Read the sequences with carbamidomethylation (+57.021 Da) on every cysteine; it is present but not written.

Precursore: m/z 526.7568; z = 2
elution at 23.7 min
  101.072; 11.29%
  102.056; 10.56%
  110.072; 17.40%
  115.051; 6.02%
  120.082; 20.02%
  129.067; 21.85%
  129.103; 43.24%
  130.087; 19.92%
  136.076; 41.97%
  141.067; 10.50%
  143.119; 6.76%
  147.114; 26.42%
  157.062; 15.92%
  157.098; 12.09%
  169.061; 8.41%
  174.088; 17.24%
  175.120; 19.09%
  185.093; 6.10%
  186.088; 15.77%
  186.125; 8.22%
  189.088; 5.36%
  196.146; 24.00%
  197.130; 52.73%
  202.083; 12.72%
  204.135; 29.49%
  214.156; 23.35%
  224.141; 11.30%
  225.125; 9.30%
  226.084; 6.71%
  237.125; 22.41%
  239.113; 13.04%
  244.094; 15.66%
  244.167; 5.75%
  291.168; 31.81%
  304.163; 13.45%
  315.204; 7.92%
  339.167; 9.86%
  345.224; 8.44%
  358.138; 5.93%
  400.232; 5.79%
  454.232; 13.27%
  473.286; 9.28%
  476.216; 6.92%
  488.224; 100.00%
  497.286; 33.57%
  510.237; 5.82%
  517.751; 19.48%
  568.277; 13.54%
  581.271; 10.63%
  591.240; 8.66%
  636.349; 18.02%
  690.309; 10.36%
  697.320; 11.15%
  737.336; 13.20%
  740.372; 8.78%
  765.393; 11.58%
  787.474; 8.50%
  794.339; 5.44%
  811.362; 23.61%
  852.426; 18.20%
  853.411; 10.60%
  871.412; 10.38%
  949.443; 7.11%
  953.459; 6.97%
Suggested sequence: QLNENYSGK
Reliability: 99%
Modifications: none; Explained intensity: 37%; Bonds covered: 7 of 8; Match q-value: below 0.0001; Source protein: Mitochondrial 37S ribosomal protein RSM22 (RSM22, Q5A2C7); Position in protein: 245-253; Observed mass: 1051.499 Da; Order not shown by the fragments: Q1-L2
Fragment matches:
129.103 → y1-H2O
136.076 → imm Y
291.168 → y3
204.135 → y2
147.114 → y1
811.362 → y7
214.156 → a2
130.087 → y1-NH3
517.751 → precursor-H2O²⁺
568.277 → y5
454.232 → y4
224.141 → b2-H2O
101.072 → a1
697.320 → y6
581.271 → b5-H2O
102.056 → imm E
339.167 → b3-NH3
225.125 → b2-NH3
186.125 → y2-H2O
358.138 → internal NEN
794.339 → y7-NH3

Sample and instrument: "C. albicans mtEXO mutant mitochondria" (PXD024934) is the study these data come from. Biological source: Candida albicans. Conditions of this sample: material: isolated mitochondria; extract: FASP trypsin digest. Peptides were generated by digestion with trypsin. Mass spectrometer: LTQ Orbitrap Elite. Fragmentation method: HCD.